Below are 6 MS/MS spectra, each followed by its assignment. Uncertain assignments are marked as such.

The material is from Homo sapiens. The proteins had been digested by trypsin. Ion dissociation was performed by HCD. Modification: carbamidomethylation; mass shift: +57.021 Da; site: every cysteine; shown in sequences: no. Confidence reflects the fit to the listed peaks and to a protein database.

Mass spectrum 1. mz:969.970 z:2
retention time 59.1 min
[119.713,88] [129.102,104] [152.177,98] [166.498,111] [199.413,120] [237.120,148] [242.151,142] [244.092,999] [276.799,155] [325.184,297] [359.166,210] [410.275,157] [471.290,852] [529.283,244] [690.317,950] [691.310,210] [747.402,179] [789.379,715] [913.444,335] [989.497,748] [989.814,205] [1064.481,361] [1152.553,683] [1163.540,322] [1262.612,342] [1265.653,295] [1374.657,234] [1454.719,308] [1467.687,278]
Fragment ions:
y7: 690.317
y8: 789.379
y10: 989.497
y11: 1152.553
y12: 1265.653
b2: 244.092
QL internal: 242.151
Plausible peptides:
#1 DQLQGMLYSLVGGQGSER as its M+1 isotope (good, 90%)
Modifications: none | Monoisotopic mass: 1936.9313 Da | Intensity explained: 46% | Order not shown by the fragments: D1-Q2, L3-M6, S9-L10, G12-R18

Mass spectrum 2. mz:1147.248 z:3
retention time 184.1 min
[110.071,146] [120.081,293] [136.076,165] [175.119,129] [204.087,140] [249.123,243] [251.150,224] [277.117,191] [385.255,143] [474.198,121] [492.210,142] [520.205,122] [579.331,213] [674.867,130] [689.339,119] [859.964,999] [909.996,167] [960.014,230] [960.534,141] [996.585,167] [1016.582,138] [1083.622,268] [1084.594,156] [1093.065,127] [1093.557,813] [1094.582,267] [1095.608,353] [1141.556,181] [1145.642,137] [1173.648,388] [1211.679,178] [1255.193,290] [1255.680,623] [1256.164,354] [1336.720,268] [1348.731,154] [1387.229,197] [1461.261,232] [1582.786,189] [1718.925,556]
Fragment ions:
y1: 175.119
y3: 385.255
y9: 996.585
y10: 1083.622
y11: 1211.679
y12: 1348.731
y12++: 674.867
y16: 1718.925
y16++: 859.964
y18++: 960.014
y19++: 1016.582
y21++: 1095.608
y23++: 1173.648
y24++: 1255.193
y25++: 1336.720
y26++: 1387.229
b2: 277.117
b5: 520.205
a2: 249.123
a5: 492.210
p-NH3+++: 1141.556
immonium H: 110.071
immonium F: 120.081
immonium Y: 136.076
Plausible peptides:
#1 FEN(+0.98)GAFTYYGVSALTVPSSVHQSPVSSLQPIR (firm, 99%)
Modifications: deamidation on N3 | Monoisotopic mass: 3438.7096 Da | Intensity explained: 60% | Order not shown by the fragments: F1-E2, N3-A5, G10-V11, S12-A13, T15-V16, P17-V20, P24-Q29, P30-I31

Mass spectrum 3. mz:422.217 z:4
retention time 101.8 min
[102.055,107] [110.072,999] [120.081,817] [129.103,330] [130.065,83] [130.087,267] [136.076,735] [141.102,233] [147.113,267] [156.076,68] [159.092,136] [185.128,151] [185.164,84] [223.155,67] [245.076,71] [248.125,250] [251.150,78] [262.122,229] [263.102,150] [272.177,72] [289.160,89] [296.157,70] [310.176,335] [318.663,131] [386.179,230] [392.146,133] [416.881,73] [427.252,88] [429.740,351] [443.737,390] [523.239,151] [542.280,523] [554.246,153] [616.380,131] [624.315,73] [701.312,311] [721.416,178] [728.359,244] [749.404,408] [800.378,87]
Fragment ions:
y1: 147.113
y2: 310.176
y4: 554.246
y5: 701.312
y6: 800.378
b3: 386.179
b4: 523.239
b4++: 262.122
b5++: 318.663
b6: 749.404
b7++: 443.737
b7+++: 296.157
b10++: 624.315
y1-H2O: 129.103
y1-NH3: 130.087
HL-CO internal: 223.155
DE internal: 245.076
HL internal: 251.150
FD internal: 263.102
FDE internal: 392.146
immonium E: 102.055
immonium H: 110.072
immonium F: 120.081
immonium Y: 136.076
Plausible peptides:
#1 NRN(+0.98)HLLHVFDEYK (tentative, 55%)
#2 N(+0.98)RNHLLHVFDEYK (tentative, 45%)

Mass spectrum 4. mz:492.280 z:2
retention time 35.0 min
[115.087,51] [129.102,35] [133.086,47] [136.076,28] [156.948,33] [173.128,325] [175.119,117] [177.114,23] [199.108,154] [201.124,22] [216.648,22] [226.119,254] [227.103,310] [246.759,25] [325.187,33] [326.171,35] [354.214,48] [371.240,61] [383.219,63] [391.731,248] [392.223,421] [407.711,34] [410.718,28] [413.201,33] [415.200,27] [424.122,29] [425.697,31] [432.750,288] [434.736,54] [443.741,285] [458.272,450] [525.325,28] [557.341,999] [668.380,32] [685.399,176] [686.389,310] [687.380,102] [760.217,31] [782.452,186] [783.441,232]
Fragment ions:
y1: 175.119
y3: 371.240
y4: 458.272
y5: 557.341
y6: 686.389
y7: 783.441
y7++: 392.223
b2: 201.124
y3-NH3: 354.214
y6-H2O: 668.380
y7-H2O++: 383.219
a2: 173.128
PQ(+0.98)-CO internal: 199.108
PQ(+0.98) internal: 227.103
PQ(+0.98)V internal: 326.171
PQ(+0.98)VS internal: 413.201
Plausible peptides:
#1 SIPQ(+0.98)VSPVR (firm, 99%)
Modifications: deamidation on Q4 | Monoisotopic mass: 982.5447 Da | Intensity explained: 63% | Order not shown by the fragments: S1-I2, P7-V8

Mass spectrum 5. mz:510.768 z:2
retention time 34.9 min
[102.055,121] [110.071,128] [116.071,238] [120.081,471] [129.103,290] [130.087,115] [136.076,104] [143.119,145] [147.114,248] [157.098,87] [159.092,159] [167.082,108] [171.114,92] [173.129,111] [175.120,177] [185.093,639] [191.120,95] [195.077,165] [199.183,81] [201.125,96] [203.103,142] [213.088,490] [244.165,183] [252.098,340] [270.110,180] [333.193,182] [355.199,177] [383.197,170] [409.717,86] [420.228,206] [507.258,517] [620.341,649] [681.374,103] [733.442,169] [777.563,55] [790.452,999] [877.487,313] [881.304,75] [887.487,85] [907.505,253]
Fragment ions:
y1: 147.114
y2: 333.193
y3: 420.228
y4: 507.258
y5: 620.341
y7: 790.452
y8: 877.487
y1-H2O: 129.103
y1-NH3: 130.087
b2-H2O: 213.088
b3-H2O: 270.110
b4-H2O: 383.197
a1: 116.071
a2: 203.103
GL-CO internal: 143.119
GL internal: 171.114
LS-CO internal: 173.129
LS internal: 201.125
immonium W: 159.092
Plausible peptides:
#1 (+42.01)-TSGLLSSWK (firm, 99%)
Modifications: acetylation on the N-terminus | Monoisotopic mass: 1019.5288 Da | Intensity explained: 59% | Order not shown by the fragments: G3-L4

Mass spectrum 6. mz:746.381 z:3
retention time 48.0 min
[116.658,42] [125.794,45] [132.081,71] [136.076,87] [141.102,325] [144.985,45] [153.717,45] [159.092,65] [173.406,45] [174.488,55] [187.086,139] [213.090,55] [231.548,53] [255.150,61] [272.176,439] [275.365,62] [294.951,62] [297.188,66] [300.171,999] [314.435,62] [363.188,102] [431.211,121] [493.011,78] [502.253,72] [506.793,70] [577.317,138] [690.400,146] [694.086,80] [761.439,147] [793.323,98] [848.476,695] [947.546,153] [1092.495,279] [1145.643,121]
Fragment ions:
y3: 363.188
y5: 577.317
y6: 690.400
y7: 761.439
y8: 848.476
y9: 947.546
y11: 1145.643
b2: 300.171
b3: 431.211
b4: 502.253
b9: 1092.495
a2: 272.176
immonium W: 159.092
Plausible peptides:
#1 LWMAAM(+15.99)KEDPTVSALLTSEK (firm, 98%)
Modifications: oxidation on M6 | Monoisotopic mass: 2236.1119 Da | Intensity explained: 68% | Order not shown by the fragments: L1-W2, A5-D9, P10-T11, L16-T17, S18-K20